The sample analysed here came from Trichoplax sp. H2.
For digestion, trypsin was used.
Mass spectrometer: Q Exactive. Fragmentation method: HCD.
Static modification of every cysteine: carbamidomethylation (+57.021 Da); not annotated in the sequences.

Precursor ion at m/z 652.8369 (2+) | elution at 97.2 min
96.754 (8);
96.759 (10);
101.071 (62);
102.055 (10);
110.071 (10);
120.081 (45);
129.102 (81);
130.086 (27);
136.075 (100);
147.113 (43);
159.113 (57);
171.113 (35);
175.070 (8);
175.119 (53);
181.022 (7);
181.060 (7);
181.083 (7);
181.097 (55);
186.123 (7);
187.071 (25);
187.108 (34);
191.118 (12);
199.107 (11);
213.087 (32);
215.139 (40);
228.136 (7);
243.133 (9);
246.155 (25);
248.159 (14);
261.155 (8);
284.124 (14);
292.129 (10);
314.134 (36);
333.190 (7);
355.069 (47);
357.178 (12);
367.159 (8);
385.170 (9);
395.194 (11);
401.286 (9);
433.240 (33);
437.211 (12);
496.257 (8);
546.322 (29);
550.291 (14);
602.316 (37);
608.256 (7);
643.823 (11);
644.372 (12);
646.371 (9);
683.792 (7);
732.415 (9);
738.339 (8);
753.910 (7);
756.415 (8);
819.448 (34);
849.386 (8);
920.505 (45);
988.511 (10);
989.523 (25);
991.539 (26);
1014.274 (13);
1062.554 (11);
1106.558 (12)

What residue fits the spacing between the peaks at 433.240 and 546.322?
Gap: 113.082 | Match: leucine or isoleucine (L/I) | Residue mass: 113.084

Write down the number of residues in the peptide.
Peptide length = 13 residues.

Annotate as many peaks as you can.
101.071	immonium Q
129.102	y1-H2O
130.086	y1-NH3
147.113	y1
171.113	a2
181.097	b2-H2O
199.107	b2
248.159	y2
284.124	internal PDA
314.134	b3
357.178	a4
367.159	b4-H2O
385.170	b4
433.240	y4
546.322	y5
602.316	y12^2
643.823	p-H2O^2
732.415	y7
819.448	y8
920.505	y9
991.539	y10
1106.558	y11

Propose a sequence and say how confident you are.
{"TPDATSSVLGQTK": "99%"}